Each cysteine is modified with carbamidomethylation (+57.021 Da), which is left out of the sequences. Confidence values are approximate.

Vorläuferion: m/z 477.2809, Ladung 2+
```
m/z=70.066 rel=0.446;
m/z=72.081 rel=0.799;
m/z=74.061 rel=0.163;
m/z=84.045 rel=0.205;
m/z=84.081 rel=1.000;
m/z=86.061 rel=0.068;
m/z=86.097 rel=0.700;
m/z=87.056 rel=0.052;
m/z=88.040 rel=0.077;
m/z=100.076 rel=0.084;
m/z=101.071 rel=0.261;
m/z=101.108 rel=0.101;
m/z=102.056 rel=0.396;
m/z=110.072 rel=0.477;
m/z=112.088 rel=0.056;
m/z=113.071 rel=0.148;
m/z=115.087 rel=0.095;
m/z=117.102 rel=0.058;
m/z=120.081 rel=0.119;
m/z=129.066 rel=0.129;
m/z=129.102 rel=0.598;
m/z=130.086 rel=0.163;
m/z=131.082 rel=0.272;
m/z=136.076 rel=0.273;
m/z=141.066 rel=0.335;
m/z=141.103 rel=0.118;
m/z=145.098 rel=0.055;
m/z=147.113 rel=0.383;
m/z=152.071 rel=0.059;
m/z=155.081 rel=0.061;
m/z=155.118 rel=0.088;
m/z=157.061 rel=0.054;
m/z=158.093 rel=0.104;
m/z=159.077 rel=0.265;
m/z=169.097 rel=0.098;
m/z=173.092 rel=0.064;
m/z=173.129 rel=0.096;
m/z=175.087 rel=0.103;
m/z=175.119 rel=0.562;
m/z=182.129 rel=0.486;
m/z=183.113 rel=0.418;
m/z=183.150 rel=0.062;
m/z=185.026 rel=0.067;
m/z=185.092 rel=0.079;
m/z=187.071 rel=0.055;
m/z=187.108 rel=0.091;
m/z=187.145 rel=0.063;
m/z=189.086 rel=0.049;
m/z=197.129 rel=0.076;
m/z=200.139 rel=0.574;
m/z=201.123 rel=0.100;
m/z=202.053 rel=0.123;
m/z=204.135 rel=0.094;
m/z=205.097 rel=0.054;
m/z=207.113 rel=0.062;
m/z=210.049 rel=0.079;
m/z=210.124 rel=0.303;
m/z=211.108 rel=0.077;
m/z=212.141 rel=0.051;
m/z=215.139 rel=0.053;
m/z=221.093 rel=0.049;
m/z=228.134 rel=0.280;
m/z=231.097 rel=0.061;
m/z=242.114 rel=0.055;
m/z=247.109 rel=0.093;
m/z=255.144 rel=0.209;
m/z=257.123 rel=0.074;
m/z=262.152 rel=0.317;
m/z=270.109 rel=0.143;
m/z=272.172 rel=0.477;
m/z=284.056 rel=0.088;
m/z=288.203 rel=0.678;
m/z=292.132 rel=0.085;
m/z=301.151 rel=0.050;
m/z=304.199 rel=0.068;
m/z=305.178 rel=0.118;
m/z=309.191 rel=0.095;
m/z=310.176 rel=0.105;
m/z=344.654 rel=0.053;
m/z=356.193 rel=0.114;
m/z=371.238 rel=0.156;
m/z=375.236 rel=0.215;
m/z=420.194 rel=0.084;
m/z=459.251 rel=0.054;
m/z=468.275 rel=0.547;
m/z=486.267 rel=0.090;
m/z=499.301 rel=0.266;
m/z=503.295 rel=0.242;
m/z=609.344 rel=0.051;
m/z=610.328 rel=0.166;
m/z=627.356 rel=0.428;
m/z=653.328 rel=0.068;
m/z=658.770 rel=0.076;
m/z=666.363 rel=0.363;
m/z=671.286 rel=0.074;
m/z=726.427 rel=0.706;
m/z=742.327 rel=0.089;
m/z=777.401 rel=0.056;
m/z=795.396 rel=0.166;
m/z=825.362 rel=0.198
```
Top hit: QVVQQVPR - confident
Calculated mass: 952.5454 Da
Error: +1.9 ppm
Matched intensity: 36%
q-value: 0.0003
Protein: Prion-like-(Q/N-rich)-domain-bearing protein (pqn-53, Q21793)
Residues: 248-255
Taxon: Caenorhabditis elegans
Order not shown by the fragments: Q1-V2
Assignments: 72.081 Imm-V; 726.427 y6; 200.139 a2; 175.119 y1; 468.275 prec-H2O(2+); 272.172 y2; 70.066 Imm-P; 627.356 y5; 210.124 b2-H2O; 228.134 b2; 499.301 y4; 101.071 a1; 255.144 y2-NH3; 84.045 Imm-Q-NH3; 610.328 y5-NH3; 371.238 y3; 356.193 int. VQQ; 310.176 b3-NH3; 158.093 y1-NH3; 309.191 b3-H2O; 211.108 b2-NH3; 112.088 Imm-R-NH3

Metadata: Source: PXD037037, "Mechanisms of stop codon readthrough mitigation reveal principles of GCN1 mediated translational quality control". The study's record names Caenorhabditis elegans and Homo sapiens. The proteins had been digested by trypsin. Acquisition: HCD on Q Exactive HF.